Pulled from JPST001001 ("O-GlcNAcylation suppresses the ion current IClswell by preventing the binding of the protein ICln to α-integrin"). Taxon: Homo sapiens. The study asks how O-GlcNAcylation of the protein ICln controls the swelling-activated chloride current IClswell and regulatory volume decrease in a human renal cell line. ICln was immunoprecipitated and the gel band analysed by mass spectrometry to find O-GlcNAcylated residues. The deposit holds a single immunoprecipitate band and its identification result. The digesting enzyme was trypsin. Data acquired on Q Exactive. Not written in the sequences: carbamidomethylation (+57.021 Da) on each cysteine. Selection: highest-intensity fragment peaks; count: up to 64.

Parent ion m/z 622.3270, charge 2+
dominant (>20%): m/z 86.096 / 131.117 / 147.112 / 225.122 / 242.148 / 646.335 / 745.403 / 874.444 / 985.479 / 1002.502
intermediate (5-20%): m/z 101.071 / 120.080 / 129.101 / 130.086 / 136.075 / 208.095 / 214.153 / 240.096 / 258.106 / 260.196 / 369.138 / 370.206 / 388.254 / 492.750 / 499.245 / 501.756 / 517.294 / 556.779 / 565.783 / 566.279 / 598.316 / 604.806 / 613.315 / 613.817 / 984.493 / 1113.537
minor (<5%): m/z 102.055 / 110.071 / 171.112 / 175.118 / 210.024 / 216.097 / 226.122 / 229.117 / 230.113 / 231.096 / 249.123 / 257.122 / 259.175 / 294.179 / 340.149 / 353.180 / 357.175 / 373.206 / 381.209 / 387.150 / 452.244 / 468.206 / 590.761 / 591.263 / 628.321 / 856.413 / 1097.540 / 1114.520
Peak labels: 242.148: b2 | 86.096: Imm-L/I | 1002.502: y8 | 874.444: y7 | 985.479: y8-NH3 | 646.335: y5 | 225.122: b2-NH3 | 745.403: y6 | 147.112: y1 | 613.817: p-NH3(2+) | 556.779: y9-H2O(2+) | 492.750: y8-H2O(2+) | 129.101: y1-H2O | 517.294: y4 | 370.206: b3 | 101.071: Imm-Q | 984.493: y8-H2O | 565.783: y9(2+) | 501.756: y8(2+) | 260.196: y2 | 1113.537: y9-NH3 | 499.245: b4 | 130.086: y1-NH3 | 258.106: int(QE) | 214.153: a2 | 613.315: p-H2O(2+) | 388.254: y3 | 369.138: int(EEQ-H2O) | 598.316: b5 | 240.096: int(QE-H2O) | 257.122: int(QQ) | 102.055: Imm-E | 230.113: int(QE-CO) | 628.321: y5-H2O | 1097.540: b9 | 229.117: int(EV) | 387.150: int(EEQ) | 373.206: y6(2+) | 353.180: b3-NH3 | 357.175: int(QEV)
Best match: LQQEVEEQLK [99%]
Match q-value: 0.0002 | Taxon: Homo sapiens | Order not shown by the fragments: none